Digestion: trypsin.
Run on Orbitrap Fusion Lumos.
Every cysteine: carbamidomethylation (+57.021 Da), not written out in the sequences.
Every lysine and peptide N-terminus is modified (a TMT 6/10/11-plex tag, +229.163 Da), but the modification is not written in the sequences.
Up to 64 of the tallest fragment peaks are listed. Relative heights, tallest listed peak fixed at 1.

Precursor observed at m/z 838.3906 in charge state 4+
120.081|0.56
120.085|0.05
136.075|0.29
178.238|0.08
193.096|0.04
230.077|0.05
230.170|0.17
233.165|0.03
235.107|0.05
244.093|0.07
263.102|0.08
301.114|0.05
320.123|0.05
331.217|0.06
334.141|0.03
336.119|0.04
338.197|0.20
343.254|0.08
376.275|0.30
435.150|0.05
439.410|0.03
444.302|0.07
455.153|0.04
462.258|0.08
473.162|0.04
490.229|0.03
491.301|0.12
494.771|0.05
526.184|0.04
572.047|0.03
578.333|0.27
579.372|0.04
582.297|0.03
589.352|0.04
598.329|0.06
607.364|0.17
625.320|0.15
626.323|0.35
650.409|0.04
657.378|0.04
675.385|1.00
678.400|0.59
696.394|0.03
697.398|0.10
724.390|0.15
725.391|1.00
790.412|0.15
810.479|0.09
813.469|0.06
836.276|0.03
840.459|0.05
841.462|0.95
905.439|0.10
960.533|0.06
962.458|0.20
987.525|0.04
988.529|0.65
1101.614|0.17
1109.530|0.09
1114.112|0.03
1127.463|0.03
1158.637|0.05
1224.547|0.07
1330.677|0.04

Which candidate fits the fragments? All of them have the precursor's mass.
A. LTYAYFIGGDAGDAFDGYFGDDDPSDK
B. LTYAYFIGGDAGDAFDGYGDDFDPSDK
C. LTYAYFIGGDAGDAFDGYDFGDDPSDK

(C)

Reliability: high, 99%
Annotation: y1 at 376.275; y2 at 491.301; y3 at 578.333; y4 at 675.385; y4(2+) at 338.197; y5 at 790.412; y6 at 905.439; y7 at 962.458; y8 at 1109.530; y9 at 1224.547; b1 at 343.254; b2 at 444.302; b3 at 607.364; b4 at 678.400; b5 at 841.462; b6 at 988.529; b7 at 1101.614; b8 at 1158.637; b10 at 1330.677; y4-18 at 657.378; b3-18 at 589.352; a3 at 579.372; a4 at 650.409; a5 at 813.469; a6 at 960.533; internal GGD at 230.077; internal YA at 235.107; internal GDA at 244.093; internal FD at 263.102; internal GGDA at 301.114; internal FDG at 320.123; internal DAF at 334.141; internal DGY at 336.119; internal DFGD at 435.150; imm(F) at 120.081; imm(Y) at 136.075; tag ion at 230.170